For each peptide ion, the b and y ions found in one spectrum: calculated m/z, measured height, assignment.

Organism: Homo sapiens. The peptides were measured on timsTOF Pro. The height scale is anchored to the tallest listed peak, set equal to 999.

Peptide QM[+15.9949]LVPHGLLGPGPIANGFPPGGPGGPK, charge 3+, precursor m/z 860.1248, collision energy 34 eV
382.208 930 y9^2
455.261 704 y5
488.254 791 b4
569.304 547 y7
608.829 791 b12^2
666.357 156 y8
713.897 191 b14^2
758.899 730 y17^2
763.410 547 y9
779.387 678 b7
787.410 869 y18^2
806.437 513 b16^2
834.948 964 b17^2
892.471 122 b8
908.482 591 b18^2
910.478 339 y10
929.005 487 y21^2
967.500 634 y11
1005.555 374 b9
1046.060 999 y23^2
1062.576 417 b10
1081.542 113 y12
1152.580 478 y13
1362.716 78 y15

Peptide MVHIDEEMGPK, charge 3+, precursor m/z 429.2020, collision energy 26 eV
244.166 999 y2
301.187 276 y3
368.175 525 b3
432.228 780 y4
481.259 281 b4
528.245 500 y9^2
561.270 395 y5
577.779 515 y10^2
596.286 156 b5
690.313 276 y6
725.329 338 b6
805.340 380 y7
854.371 208 b7
918.424 291 y8

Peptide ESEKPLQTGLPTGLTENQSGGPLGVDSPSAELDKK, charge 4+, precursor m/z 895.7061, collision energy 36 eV
346.124 417 b3
390.235 576 y3
474.219 576 b4
485.746 500 b9^2
503.319 696 y4
542.288 639 b10^2
545.275 999 y10^2
590.814 658 b11^2
623.320 266 y12^2
632.361 272 y5
684.356 310 b6
726.391 525 b14^2
728.388 841 y14^2
756.899 417 y15^2
776.914 411 b15^2
790.430 278 y7
812.415 329 b7
828.926 474 y17^2
887.483 297 y8
892.955 544 y18^2
949.976 613 y19^2
962.487 424 b18^2
970.484 335 b9
974.515 171 y9
1014.498 360 y20^2
1065.021 455 y21^2
1083.568 519 b10
1121.563 430 y22^2
1150.074 348 y23^2
1200.598 455 y24^2
1245.632 139 y12
1249.125 544 y25^2
1338.690 329 b13
1569.812 145 y16